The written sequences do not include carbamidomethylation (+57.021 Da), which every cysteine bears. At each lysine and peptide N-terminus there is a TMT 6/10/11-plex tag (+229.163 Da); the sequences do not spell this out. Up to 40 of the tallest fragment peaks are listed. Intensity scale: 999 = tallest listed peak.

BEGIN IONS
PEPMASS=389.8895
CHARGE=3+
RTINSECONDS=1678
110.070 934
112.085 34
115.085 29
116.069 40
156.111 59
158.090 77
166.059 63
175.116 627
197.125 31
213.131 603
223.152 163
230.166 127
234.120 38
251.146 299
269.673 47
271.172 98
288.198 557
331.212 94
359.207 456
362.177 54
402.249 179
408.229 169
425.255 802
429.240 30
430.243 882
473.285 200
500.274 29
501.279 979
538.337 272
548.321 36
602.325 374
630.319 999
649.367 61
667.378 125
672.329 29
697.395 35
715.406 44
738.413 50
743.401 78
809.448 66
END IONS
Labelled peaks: 630.319 = b4+, 501.279 = b3+, 110.070 = immonium H, 430.243 = b2+, 425.255 = y3+, 175.116 = y1+, 213.131 = y3++, 288.198 = y2+, 359.207 = b1+, 602.325 = a4+, 251.146 = int(IH), 538.337 = y4+, 473.285 = a3+, 402.249 = a2+, 408.229 = y3-NH3+, 223.152 = int(IH-CO), 230.166 = tag ion, 667.378 = y5+, 271.172 = y2-NH3+, 331.212 = a1+, 743.401 = b5+, 158.090 = y1-NH3+, 809.448 = y7+, 649.367 = y5-H2O+, 738.413 = y6+, 269.673 = y4++, 715.406 = a5+, 112.085 = immonium R-NH3
Possible peptides:
  EAAEIHLR, firm, 99%
Precursor mass error: -12.3 ppm
Bond coverage: 7 of 7
Protein match: WD repeat domain 17 (Wdr17, E9Q271)
Residues: 821-828

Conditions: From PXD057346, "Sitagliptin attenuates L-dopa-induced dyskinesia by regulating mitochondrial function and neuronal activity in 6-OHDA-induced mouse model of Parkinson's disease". Sample origin: Mus musculus. Experimental condition: run type: fraction series; material: striatum; mixed conditions: vehicle + L-dopa and sitagliptin + L-dopa; fraction: fraction 01. Proteolytic enzyme: trypsin. Mass spectrometer: Orbitrap Exploris 240. Fragmentation method: HCD.